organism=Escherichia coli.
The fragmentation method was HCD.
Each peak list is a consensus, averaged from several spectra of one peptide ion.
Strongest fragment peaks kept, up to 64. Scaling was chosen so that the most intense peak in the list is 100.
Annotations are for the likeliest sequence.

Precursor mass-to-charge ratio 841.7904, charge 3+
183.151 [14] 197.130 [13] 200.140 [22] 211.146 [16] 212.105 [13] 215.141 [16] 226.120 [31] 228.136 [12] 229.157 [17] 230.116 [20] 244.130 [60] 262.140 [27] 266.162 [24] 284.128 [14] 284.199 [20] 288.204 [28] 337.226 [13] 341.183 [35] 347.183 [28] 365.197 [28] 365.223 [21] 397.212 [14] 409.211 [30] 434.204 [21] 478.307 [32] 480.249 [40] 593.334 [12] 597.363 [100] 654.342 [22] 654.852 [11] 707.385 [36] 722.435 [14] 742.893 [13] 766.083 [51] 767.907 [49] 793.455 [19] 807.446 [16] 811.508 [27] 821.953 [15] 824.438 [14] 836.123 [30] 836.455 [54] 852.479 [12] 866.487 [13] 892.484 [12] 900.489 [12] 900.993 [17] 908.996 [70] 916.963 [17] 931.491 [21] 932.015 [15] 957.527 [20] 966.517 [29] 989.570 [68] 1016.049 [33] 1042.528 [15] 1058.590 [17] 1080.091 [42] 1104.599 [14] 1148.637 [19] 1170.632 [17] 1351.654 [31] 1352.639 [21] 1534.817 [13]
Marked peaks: 262.140 (y2+ +DK), 409.211 (y3+ +F), 480.249 (y4+ +A), 593.334 (y5+ +I), 793.455 (y7+ +SL), 989.570 (y9+ +PV), 1104.599 (y10+ +D), 908.996 (y17++), 966.517 (y18++ +D), 1016.049 (y19++ +V), 1080.091 (y20++ +K), 766.083 (y21+++ +H), 228.136 (b2+ +NL), 365.197 (b3+ +H), 707.385 (b6+ +KVD), 1148.637 (b10+), 1534.817 (b14+), 767.907 (b14++), 244.130 (y2-H2O+), 347.183 (b3-H2O+), 807.446 (b15-H2O++), 900.489 (b17-H2O++), 900.993 (b17-NH3++), 957.527 (b18-NH3++), 200.140 (a2+), 836.123 (parent-NH3+++), 197.130 (int(PV)), 212.105 (int(ATG-H2O)), 230.116 (int(ATG)), 266.162 (int(HK)), 836.455 (parent-NH3+++ iso1)
Peptide matches:
#1 NLHKVDVRDATGIDPVSLIAFDK - 99%
Theoretical neutral mass: 2522.3493 Da
Backbone bonds with an ion: 13 of 22
Source protein: Large ribosomal subunit protein uL4 (rplD, P60723)
Protein positions: 163-185